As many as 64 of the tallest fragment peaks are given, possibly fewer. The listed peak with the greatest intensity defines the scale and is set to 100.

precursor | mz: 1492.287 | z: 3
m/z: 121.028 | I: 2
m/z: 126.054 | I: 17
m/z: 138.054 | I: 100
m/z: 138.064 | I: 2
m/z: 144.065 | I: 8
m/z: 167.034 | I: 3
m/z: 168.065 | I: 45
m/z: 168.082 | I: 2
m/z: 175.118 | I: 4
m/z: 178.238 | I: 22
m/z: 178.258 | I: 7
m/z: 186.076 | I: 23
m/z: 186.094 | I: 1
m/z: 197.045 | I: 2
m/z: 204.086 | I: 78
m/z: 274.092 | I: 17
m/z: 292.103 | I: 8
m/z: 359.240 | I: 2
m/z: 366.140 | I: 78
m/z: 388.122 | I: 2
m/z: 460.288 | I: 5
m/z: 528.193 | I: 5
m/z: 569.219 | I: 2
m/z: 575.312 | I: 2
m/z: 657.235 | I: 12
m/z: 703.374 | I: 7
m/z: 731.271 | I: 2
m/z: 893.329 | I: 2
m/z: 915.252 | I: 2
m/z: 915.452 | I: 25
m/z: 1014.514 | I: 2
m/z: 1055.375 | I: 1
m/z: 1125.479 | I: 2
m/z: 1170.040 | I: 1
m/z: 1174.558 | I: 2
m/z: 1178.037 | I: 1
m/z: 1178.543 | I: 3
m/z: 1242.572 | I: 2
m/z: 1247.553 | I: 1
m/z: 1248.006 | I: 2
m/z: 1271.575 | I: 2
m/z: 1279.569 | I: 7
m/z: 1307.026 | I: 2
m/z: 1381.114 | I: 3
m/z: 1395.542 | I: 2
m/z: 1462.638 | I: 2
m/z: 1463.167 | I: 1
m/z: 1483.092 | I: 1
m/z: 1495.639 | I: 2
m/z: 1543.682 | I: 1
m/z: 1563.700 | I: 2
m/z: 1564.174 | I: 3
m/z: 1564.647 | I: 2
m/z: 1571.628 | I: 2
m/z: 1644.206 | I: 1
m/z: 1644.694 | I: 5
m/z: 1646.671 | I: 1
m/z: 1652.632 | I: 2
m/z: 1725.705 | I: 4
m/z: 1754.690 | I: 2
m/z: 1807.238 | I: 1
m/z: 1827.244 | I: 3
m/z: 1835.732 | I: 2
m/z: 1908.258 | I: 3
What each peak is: 138.054 [HexNAc fragment]; 144.065 [HexNAc fragment]; 168.065 [HexNAc-2H2O]; 175.118 [y1]; 186.076 [HexNAc-H2O]; 204.086 [HexNAc]; 359.240 [y3]; 366.140 [HexHexNAc]; 460.288 [y4]; 528.193 [Hex2HexNAc]; 575.312 [y5]; 703.374 [y6]; 915.452 [y8]; 1014.514 [y9]; 1174.558 [y10]; 1178.037 [Y0^2]; 1178.543 [Y0^2+i]; 1279.569 [Y1^2]; 1381.114 [Y2^2]; 1495.639 [y13]
Call: GLTFQQNASSM(ox)C(cam)VPDQDTAIR carrying about 2118 Da of N-glycan of unsettled composition, taking the precursor as the M+2 isotope peak 0.90

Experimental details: In terms of species, the sample is from Homo sapiens. Recorded for this sample: material: blood plasma, purified IgG; clinical group: benign prostatic hyperplasia; extract: HILIC N-glycopeptide enrichment. Enzyme: trypsin. The peptide ions were fragmented by HCD; the mass spectrometer was Orbitrap Fusion Lumos.